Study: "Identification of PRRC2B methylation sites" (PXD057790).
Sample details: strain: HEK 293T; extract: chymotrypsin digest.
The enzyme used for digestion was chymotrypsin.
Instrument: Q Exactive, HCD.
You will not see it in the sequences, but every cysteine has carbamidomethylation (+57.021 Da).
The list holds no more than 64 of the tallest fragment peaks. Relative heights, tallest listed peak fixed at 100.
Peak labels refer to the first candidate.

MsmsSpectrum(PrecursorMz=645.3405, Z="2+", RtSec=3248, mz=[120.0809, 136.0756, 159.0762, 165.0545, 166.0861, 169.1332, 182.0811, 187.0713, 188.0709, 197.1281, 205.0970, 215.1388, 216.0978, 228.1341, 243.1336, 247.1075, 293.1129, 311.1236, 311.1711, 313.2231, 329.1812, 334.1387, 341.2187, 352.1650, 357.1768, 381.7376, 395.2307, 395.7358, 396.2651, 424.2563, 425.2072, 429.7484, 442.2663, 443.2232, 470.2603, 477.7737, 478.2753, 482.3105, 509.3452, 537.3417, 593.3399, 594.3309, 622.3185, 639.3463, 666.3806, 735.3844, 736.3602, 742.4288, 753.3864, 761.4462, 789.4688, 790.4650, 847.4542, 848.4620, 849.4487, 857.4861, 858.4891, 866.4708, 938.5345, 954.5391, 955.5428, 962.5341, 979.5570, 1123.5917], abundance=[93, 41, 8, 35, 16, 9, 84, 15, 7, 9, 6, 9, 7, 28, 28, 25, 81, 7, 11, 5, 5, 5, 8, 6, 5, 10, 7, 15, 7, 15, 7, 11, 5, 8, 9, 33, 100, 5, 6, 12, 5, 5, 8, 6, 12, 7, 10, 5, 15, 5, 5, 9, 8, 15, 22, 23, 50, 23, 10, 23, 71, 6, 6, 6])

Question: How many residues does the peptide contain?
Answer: The peptide is 12 residues long.

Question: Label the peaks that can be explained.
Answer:
182.0811 → y1
293.1129 → y2-H2O
136.0756 → imm(Y)
228.1341 → b2
866.4708 → b9
849.4487 → b9-NH3
424.2563 → internal PVGGL
753.3864 → b8
848.4620 → b9-H2O
537.3417 → internal PVGGLL
311.1711 → b3-H2O
736.3602 → b8-NH3
443.2232 → b4
622.3185 → b6-NH3
847.4542 → y8
341.2187 → internal GGLL
311.1236 → y2
735.3844 → b8-H2O
962.5341 → b10-NH3
639.3463 → b6
979.5570 → b10
329.1812 → b3

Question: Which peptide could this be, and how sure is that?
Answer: {"LNTNPVGGLLEY": "99%"}

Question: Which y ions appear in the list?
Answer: y1, y2 and y8.